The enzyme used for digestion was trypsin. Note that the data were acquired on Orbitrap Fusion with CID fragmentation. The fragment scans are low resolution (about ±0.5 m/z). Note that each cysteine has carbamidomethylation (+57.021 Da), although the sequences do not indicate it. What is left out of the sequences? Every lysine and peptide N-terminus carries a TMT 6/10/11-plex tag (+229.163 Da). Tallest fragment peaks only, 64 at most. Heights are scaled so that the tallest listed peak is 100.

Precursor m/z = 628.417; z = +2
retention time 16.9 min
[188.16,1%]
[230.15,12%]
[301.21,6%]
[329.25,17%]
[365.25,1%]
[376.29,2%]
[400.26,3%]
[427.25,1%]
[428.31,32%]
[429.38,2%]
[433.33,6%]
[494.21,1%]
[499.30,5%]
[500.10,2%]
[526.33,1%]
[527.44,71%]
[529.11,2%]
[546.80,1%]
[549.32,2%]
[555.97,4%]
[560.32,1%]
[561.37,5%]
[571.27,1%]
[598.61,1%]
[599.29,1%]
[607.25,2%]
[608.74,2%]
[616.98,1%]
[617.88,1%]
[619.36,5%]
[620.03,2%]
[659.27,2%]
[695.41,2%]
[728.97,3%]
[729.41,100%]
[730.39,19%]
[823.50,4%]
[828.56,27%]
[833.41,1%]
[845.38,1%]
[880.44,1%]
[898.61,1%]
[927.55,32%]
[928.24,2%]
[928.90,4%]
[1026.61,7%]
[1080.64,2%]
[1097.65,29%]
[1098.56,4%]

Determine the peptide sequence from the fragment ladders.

From precursor m/z 628.417 and charge 2+, the neutral mass comes to 1254.819 Da.

y ions, from the C-terminus, starting at water plus a proton (19.018):
y1 376.29: +357.27 = K(+229.16)
y2 433.33: +57.04 = G
y3 561.37: +128.04 = Q
y5 729.41: +168.04 = possibly A + P (order not shown)
y6 828.56: +99.15 = V
y7 927.55: +98.99 = V
Step from the last y ion to MH+: 328.28 = V with the terminal +229.16

Reading the b ions from the N-terminus, with a proton (1.007) as the start:
b1 329.25: +328.24 = V with the terminal +229.16
b2 428.31: +99.06 = V
b3 527.44: +99.13 = V
b5 695.41: +167.97 = possibly A + P (order not shown)
b6 823.50: +128.09 = Q
From the last b ion to the whole peptide (MH+ - H2O): 414.32 = possibly G + K(+229.16) (order not shown)

These singly charged ions give only part of the sequence: VVV(167.97 Da)QGK.

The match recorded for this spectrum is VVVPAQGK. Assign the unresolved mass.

The gap of 167.97 is PA, calculated 168.090.
Its calculated mass is 1254.807 Da, and the precursor gives 1254.819.

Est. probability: 99%
Annotated peaks:
a1	301.21
b1	329.25
y1	376.29
a2	400.26
b2	428.31
b2 isotope	429.38
y2	433.33
a3	499.30
b3	527.44
y3	561.37
precursor-H2O^2+	619.36
b5	695.41
y5	729.41
y5 isotope	730.39
b6	823.50
y6	828.56
y7	927.55